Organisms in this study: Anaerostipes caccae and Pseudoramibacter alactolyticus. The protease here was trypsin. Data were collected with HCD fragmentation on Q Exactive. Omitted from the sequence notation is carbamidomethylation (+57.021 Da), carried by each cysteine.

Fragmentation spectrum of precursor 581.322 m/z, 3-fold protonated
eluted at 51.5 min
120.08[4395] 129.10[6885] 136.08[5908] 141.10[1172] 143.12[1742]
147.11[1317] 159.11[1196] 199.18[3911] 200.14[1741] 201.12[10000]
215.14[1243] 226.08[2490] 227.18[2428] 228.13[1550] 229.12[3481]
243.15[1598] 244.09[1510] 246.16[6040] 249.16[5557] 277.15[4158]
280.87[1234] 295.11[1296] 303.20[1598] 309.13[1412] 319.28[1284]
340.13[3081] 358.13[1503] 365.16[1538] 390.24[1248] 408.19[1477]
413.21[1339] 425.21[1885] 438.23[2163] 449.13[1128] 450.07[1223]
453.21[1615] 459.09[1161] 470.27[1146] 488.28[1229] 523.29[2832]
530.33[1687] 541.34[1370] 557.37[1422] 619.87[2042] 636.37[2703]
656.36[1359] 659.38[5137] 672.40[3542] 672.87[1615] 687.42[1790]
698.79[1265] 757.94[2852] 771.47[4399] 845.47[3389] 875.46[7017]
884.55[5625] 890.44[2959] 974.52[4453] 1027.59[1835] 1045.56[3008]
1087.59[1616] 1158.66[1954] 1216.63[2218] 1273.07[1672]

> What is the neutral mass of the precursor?
The m/z less the proton mass (1.00728), all multiplied by 3, is 1740.944 Da.

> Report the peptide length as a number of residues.
Its length is 16 residues.

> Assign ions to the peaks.
y2+ +AR 246.16 | y6+ 659.38 | y8+ +SE 875.46 | y8++ 438.23 | y9+ +V 974.52 | y10+ +A 1045.56 | y10++ 523.29 | y11+ +I 1158.66 | y12++ +I 636.37 | b2+ +EN 244.09 | b3+ +N 358.13 | b2-H2O+ 226.08 | b3-H2O+ 340.13 | b4-H2O+ 453.21

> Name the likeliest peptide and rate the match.
ENNIIIAVSEGLKDAR, near certain